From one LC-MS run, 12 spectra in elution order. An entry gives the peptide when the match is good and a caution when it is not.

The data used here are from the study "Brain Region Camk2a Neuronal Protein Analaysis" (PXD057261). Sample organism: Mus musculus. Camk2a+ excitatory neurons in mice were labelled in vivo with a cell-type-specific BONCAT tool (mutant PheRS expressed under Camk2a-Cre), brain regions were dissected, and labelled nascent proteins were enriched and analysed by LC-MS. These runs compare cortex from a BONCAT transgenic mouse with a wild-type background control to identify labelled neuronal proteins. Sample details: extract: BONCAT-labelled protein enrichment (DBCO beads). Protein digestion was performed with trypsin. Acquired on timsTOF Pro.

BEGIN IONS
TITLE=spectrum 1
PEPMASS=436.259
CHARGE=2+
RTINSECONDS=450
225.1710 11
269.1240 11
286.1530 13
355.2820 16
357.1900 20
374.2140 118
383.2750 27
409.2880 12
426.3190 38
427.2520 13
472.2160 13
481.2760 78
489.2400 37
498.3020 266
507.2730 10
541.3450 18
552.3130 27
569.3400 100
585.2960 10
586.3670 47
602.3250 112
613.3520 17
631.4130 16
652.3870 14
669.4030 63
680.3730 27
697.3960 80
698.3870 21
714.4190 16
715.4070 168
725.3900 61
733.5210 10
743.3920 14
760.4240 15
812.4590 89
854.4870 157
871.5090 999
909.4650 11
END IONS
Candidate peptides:
#1 RLLDAQR [firm]
Bond coverage: 6 of 6
Annotation: y2-NH3 286.1530, a3 355.2820, y3-NH3 357.1900, y3 374.2140, b3 383.2750, precursor-H2O++ 427.2520, y4-NH3 472.2160, b4-NH3 481.2760, y4 489.2400, b4 498.3020, a5 541.3450, b5-NH3 552.3130, b5 569.3400, y5-NH3 585.2960, y5 602.3250, a6 669.4030, b6-NH3 680.3730, b6 697.3960, y6-NH3 698.3870, y6 715.4070, precursor 871.5090

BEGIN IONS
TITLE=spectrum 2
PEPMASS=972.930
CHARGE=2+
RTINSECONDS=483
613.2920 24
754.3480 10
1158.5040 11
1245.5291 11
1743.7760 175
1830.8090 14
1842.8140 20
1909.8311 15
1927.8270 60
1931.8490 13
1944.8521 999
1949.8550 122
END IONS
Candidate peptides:
#1 NSPSNLSSSSETGSGGGTYR [good]
Bond coverage: 6 of 19
Protein match: Signal-induced proliferation-associated 1-like protein 1 (Sipa1l1, Q8C0T5)
Annotation: b6 613.2920, y8 754.3480, y12 1158.5040, y13 1245.5291, y18 1743.7760, y19 1830.8090, precursor 1944.8521

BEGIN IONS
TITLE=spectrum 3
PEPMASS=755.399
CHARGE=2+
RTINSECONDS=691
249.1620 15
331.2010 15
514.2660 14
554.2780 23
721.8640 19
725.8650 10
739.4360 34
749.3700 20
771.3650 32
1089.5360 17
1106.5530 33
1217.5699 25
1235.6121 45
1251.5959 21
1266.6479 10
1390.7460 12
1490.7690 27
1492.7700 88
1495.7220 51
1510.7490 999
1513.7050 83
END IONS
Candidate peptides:
#1 RLEDEQPPTLSPK [good]
Bond coverage: 4 of 12
Protein match: Calcium-activated potassium channel subunit alpha-1 (Kcnma1, Q08460)
Annotation: y3 331.2010, b4 514.2660, y7 739.4360, b6 771.3650, b11 1266.6479

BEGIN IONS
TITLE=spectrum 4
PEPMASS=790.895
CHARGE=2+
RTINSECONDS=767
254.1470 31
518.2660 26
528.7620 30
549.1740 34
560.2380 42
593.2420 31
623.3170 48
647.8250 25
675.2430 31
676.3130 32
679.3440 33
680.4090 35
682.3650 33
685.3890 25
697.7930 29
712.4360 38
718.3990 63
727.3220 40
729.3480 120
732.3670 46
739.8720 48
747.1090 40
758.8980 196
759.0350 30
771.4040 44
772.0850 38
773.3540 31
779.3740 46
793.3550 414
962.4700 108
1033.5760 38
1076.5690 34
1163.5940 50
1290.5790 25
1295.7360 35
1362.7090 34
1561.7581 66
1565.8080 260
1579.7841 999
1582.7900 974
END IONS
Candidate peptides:
#1 AM[Oxidation]VTSLEDSLNKEK [tentative]
Annotation: y11-H2O++ 623.3170, y6 718.3990, precursor-CH4SO++ 758.8980, y8 962.4700, y12 1362.7090

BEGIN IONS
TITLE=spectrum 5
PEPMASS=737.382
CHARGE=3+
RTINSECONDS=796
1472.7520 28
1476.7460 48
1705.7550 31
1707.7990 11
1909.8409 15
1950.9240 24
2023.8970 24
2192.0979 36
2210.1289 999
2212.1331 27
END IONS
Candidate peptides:
#1 RAGQSVTIVAQYRPEEYSR [tentative]
Annotation: precursor 2210.1289

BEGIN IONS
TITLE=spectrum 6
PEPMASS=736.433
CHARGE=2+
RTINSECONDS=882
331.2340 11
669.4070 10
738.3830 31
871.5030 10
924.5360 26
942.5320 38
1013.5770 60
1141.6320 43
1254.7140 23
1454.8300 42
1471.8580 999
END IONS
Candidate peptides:
#1 RGLQITTTAAQIAK [good]
Bond coverage: 6 of 13
Protein match: Adenomatous polyposis coli protein (Apc, Q61315)
Annotation: y3 331.2340, b6 669.4070, b8 871.5030, b9-H2O 924.5360, b9 942.5320, b10 1013.5770, b11 1141.6320, b12 1254.7140, precursor 1471.8580

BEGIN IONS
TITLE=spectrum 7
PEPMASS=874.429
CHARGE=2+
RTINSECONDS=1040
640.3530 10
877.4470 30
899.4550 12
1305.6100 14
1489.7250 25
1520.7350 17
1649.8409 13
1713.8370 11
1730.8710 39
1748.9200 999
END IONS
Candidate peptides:
#1 VETIGDAYC[Carbamidomethyl]VASGLHR [tentative]
Annotation: y6 640.3530, y8 899.4550, y12 1305.6100

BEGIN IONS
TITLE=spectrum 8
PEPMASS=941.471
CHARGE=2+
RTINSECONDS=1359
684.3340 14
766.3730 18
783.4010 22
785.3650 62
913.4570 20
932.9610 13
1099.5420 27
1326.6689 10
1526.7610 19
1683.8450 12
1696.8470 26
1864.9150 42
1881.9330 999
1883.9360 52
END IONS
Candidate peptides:
#1 NAGIEAQVWKPSFC[Carbamidomethyl]FK [good]
Bond coverage: 7 of 15
Protein match: Synaptopodin (Synpo, Q8CC35)
Annotation: b7 684.3340, b8-NH3 766.3730, b8 783.4010, y6 785.3650, y7 913.4570, precursor-NH3++ 932.9610, y8 1099.5420, y10 1326.6689, y12 1526.7610, y14 1696.8470, precursor 1881.9330

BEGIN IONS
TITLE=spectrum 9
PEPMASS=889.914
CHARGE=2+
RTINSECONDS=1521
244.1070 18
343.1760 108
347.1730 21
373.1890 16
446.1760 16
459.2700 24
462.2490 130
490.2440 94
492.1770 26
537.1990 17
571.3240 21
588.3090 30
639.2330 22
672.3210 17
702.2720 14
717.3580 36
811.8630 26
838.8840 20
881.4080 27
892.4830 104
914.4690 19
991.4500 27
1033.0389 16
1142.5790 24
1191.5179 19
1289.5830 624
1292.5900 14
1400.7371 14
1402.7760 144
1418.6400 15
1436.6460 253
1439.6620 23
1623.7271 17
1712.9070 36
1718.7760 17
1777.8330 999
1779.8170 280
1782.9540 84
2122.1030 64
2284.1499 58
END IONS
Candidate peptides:
#1 VGWFPSDC[Carbamidomethyl]LEEVANR [good]
Bond coverage: 6 of 14
Protein match: SH3 and multiple ankyrin repeat domains protein 1 (Shank1, D3YZU1)
Annotation: b3 343.1760, y4 459.2700, a4 462.2490, b4 490.2440, y5 588.3090, internal-PSDC[Carbamidomethyl]LE 702.2720, y6 717.3580, y13++ 811.8630, precursor-NH3++ 881.4080, b10 1191.5179, y11 1289.5830, y12-H2O 1418.6400, y12 1436.6460

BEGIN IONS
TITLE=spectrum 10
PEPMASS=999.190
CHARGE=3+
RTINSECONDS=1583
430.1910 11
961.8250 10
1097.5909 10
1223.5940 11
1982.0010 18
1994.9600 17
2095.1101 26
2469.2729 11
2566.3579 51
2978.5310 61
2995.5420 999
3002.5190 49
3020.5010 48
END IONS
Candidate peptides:
#1 LNSDPQFVLAQNVGTTHDLLDIC[Carbamidomethyl]LRR [tentative]
Annotation: b4 430.1910, y19++ 1097.5909, y17 1982.0010, y18 2095.1101, y21 2469.2729, y22 2566.3579, precursor 2995.5420

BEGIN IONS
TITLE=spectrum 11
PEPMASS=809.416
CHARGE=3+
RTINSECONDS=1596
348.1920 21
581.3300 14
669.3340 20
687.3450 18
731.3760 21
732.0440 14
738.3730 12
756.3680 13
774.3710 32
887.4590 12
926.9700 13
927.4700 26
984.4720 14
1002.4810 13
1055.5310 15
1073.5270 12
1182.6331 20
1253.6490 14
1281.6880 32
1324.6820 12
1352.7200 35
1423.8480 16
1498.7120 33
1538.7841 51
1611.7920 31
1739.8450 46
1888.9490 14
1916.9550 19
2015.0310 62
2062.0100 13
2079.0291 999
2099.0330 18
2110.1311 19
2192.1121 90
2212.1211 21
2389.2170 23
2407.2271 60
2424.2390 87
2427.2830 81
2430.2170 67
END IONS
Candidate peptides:
#1 AYIPELQISFM[Oxidation]EHIAM[Oxidation]PIYK [good]
Bond coverage: 7 of 19
Annotation: b3 348.1920, internal-PELQI 581.3300, y18+++ 731.3760, y15++ 926.9700, y15++ M+1 927.4700, b17++ 1002.4810, y12 1498.7120, y13 1611.7920, y14 1739.8450, y17-CH4SO 2015.0310, y17-NH3 2062.0100, y17 2079.0291, b18-H2O 2099.0330, y18 2192.1121

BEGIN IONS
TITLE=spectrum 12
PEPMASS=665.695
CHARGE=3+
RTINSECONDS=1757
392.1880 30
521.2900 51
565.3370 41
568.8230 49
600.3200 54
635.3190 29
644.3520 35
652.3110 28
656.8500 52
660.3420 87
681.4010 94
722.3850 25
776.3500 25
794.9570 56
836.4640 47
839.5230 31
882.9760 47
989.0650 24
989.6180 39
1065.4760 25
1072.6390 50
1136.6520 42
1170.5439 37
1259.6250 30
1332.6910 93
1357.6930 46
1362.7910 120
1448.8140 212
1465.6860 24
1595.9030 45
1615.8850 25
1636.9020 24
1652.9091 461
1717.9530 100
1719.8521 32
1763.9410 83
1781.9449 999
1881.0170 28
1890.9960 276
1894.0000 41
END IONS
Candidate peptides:
#1 NVEGFSPKPM[Oxidation]TLLASLFK [good]
Bond coverage: 8 of 17
Protein match: CCA tRNA nucleotidyltransferase 1, mitochondrial (Trnt1, Q8K1J6)
Annotation: y5 565.3370, y10++ 568.8230, y12++ 681.4010, y16-NH3++ 882.9760, y10-CH4SO 1072.6390, y10 1136.6520, y13 1448.8140, y14 1595.9030, y15 1652.9091, y16-CH4SO 1717.9530, y16-H2O 1763.9410, y16 1781.9449, y17 1881.0170